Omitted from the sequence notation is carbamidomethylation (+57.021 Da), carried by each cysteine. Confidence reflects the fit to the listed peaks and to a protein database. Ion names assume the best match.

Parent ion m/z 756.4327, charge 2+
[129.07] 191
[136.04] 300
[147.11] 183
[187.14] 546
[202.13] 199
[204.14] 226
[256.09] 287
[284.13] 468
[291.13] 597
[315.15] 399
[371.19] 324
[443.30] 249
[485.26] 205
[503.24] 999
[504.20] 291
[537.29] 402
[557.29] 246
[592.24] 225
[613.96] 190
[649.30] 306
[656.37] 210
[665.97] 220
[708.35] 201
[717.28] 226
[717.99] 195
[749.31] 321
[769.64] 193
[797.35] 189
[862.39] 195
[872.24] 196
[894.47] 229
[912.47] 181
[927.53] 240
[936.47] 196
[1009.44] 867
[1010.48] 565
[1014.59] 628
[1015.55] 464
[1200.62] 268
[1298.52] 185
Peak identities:
ion	m/z
y1	147.11
y3	315.15
y4	443.30
y5	557.29
y6	656.37
y7	769.64
y9	927.53
y10	1014.59
y11	1200.62
y12++	649.30
y1-H2O	129.07
a2	187.14
a3	284.13
y10 13C	1015.55
Rank 1: TLPWSGTLVNKPAK
Confidence: 0.99
Mods: none; Elemental formula: C70H114N18O19; Precursor error: +0.1 ppm; Explained intensity: 36%; Backbone bonds with an ion: 10 of 13; Organism: Trichodesmium erythraeum; Residues whose order the peaks leave open: T1-L2, G6-T7, P12-A13

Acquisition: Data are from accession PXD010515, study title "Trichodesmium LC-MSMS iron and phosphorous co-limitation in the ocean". organism=Trichodesmium erythraeum IMS101. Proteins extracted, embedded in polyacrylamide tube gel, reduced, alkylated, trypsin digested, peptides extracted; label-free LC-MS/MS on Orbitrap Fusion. The sample: strain: IMS101. Enzymatic digestion was performed using trypsin. Note that the instrument was Orbitrap Fusion. Fragment masses are of low resolution, good to about 0.5 m/z.